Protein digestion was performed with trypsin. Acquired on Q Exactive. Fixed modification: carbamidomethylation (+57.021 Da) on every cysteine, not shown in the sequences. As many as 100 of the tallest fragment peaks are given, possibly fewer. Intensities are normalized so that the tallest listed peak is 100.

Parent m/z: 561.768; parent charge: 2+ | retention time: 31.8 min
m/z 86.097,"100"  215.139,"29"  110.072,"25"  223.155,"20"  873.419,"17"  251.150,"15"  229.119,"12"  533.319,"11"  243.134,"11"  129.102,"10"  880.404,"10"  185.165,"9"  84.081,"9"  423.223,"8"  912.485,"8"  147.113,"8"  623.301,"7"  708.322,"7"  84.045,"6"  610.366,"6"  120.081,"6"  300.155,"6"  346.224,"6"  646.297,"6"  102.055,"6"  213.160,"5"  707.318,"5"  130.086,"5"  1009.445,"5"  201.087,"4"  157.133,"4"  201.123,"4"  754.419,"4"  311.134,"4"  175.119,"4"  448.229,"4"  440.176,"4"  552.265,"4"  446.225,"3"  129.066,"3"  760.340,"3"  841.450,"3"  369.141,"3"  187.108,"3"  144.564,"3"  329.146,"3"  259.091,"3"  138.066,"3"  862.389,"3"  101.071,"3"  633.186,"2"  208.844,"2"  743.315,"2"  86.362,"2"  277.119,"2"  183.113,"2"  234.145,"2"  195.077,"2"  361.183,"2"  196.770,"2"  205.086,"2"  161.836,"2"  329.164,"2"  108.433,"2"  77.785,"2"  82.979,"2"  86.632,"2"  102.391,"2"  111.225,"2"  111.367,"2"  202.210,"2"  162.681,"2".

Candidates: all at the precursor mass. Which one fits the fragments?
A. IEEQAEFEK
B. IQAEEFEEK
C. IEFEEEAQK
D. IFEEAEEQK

IEEQAEFEK, option A. Ion matches (b and y): 7 for A, 3 for B, 4 for C and 3 for D.

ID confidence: confident
Ions assigned:
84.05  imm E-H2O
84.08  imm K-NH3
86.10  imm L/I
101.07  imm Q
102.06  imm E
120.08  imm F
129.10  y_1-H2O
130.09  y_1-NH3
147.11  y_1
215.14  a_2
243.13  b_2
311.13  internal-EQA-H2O
329.15  internal-EQA
423.22  y_3
552.27  y_4
623.30  y_5
862.39  y_7-H2O
880.40  y_7
1009.45  y_8